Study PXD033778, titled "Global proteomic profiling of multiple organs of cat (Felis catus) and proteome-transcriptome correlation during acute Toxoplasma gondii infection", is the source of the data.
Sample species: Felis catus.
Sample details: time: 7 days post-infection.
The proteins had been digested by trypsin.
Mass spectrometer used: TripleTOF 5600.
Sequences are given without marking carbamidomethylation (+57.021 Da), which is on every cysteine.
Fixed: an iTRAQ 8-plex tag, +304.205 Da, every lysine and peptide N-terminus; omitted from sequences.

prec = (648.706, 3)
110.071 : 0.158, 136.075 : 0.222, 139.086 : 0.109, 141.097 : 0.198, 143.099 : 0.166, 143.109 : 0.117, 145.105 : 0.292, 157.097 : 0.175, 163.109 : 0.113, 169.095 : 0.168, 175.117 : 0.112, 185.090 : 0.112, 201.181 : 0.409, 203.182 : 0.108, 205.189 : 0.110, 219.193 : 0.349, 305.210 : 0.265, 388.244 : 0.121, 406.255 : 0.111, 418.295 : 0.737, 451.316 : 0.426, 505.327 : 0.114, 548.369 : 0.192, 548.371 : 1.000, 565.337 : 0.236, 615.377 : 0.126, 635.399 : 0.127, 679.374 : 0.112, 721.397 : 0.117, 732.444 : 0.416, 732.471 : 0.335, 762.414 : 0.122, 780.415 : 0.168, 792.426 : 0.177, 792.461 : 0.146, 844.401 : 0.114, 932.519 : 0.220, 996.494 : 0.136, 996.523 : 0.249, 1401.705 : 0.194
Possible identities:
- IM[+15.9949]NTFSVVPSPK [confident]
Modified residues: oxidation on M2; Molecular formula: C74[13C]14H146N20[15N]2O24S; Matched intensity: 48%; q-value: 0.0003; Residues the ladder does not order: F5-V8
Peak labels: 157.097 -> int(PS-CO), 185.090 -> int(PS), 305.210 -> intact tag, 418.295 -> b1+, 451.316 -> y1+, 548.371 -> y2+, 565.337 -> b2+, 615.377 -> b3-CH4SO+, 635.399 -> y3+, 679.374 -> b3+, 732.444 -> y4+, 762.414 -> b4-H2O+, 780.415 -> b4+, 996.523 -> b6-H2O+